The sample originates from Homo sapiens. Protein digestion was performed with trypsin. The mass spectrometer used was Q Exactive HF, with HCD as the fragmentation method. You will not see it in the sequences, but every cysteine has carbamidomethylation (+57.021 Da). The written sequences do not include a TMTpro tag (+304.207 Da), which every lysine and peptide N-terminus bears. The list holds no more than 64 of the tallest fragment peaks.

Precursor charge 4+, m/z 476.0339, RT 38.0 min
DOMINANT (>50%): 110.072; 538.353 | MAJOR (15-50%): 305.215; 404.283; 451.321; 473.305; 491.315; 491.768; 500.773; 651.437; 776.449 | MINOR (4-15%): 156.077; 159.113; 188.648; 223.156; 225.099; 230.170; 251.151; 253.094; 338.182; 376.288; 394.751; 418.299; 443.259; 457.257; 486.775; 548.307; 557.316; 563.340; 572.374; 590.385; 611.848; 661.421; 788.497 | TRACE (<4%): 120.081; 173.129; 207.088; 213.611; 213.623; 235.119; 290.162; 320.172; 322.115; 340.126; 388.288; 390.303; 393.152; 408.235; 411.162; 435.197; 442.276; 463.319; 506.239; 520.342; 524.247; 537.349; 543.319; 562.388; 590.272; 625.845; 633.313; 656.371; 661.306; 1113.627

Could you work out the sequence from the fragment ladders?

The precursor's neutral mass is 1900.106 Da, given m/z 476.0339 and charge 4+.

The y series is read from the C-terminus and starts from water plus a proton (19.018):
y1 451.321: +432.303 = K(+304.21)
y2 538.353: +87.032 = S
y3 651.437: +113.084 = L/I
y4 788.497: +137.060 = H
Delta (MH+ - last y): 1112.62 = an unassigned stretch

b ions read from the N-terminal end; the starting point is a proton (1.007):
b1 404.283: +403.276 = V with the terminal +304.21
b2 491.315: +87.032 = S
b3 590.385: +99.070 = V
b4 661.421: +71.036 = A
b5 776.449: +115.028 = D
b ion 1113.627: +337.178 = an unassigned stretch

Result: VSVAD(337.178 Da)HLSK, incomplete where a mass is shown. I and L are not distinguished.

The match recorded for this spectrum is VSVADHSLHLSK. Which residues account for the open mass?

The gap of 337.178 is HSL, calculated 337.175.
Calculated mass 1900.103 Da; observed 1900.106 Da.

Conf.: 99%
Fragment annotation: 110.072 imm(H), 207.088 internal-HS-H2O, 223.156 internal-LH-CO, 225.099 internal-HS, 251.151 internal-LH, 253.094 internal-DH, 305.215 whole tag, 320.172 internal-HSL-H2O, 322.115 internal-DHS-H2O, 338.182 internal-HSL, 340.126 internal-DHS, 376.288 a(1), 394.751 y(4)²⁺, 404.283 b(1), 411.162 internal-ADHS, 451.321 y(1), 457.257 b(6)²⁺, 463.319 a(2), 473.305 b(2)-H2O, 491.315 b(2), 491.768 b(7)-H2O²⁺, 500.773 b(7)²⁺, 520.342 y(2)-H2O, 538.353 y(2), 548.307 b(8)-H2O²⁺, 557.316 b(8)²⁺, 562.388 a(3), 563.340 y(7)²⁺, 572.374 b(3)-H2O, 590.385 b(3), 611.848 y(8)-H2O²⁺, 625.845 b(9)²⁺, 651.437 y(3), 656.371 y(9)²⁺, 661.421 b(4), 776.449 b(5), 788.497 y(4), 1113.627 b(8)